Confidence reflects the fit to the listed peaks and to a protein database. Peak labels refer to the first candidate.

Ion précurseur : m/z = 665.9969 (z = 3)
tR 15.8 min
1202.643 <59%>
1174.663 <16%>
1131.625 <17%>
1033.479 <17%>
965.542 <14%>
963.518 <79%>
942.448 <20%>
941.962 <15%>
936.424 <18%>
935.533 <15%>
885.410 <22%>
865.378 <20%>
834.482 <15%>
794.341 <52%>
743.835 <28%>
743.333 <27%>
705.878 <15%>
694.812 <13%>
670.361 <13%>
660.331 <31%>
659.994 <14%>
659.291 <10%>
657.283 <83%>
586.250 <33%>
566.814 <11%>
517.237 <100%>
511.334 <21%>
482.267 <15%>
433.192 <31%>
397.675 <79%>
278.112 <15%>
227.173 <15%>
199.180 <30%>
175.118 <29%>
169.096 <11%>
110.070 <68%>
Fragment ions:
- 175.118: y(1) +R
- 586.250: y(4) +NC[Carbamidomethyl]H
- 657.283: y(5) +A
- 794.341: y(6) +H
- 397.675: y(6)²⁺
- 865.378: y(7) +A
- 433.192: y(7)²⁺
- 936.424: y(8) +A
- 1033.479: y(9) +P
- 517.237: y(9)²⁺
- 694.812: y(12)²⁺ +PEE
- 743.333: y(13)²⁺ +P
- 885.410: y(15)²⁺ +QR
- 941.962: y(16)²⁺ +L
- 227.173: b(2) +LL
- 511.334: b(4) +QR
- 834.482: b(7) +PPE
- 963.518: b(8) +E
- 482.267: b(8)²⁺
- 1131.625: b(10) +PA
- 1202.643: b(11) +A
- 670.361: b(12)²⁺ +H
- 705.878: b(13)²⁺ +A
- 199.180: a(2)
- 659.994: prec-H2O³⁺
- 660.331: prec-NH3³⁺
- 169.096: internal-PA
- 110.070: immonium H
- 743.835: y(13)²⁺ iso1
Rank 1: LLQRPPEEPAAHANC[Carbamidomethyl]HR
Posterior probability: 0.99
Mods: carbamidomethylation on C15; Elemental formula: C84H134N30O25S; Precursor error: -8.4 ppm; Intensity explained: 91%; Bond coverage: 12 of 16; Source protein: Inhibin alpha chain (INHA, P05111); Residues: 248-264; Stretches of unproven order: Q3-R4, P6-E7, N14-H16

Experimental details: The specimen is from Homo sapiens. The proteins underwent trypsin digestion. Which fragmentation method? HCD.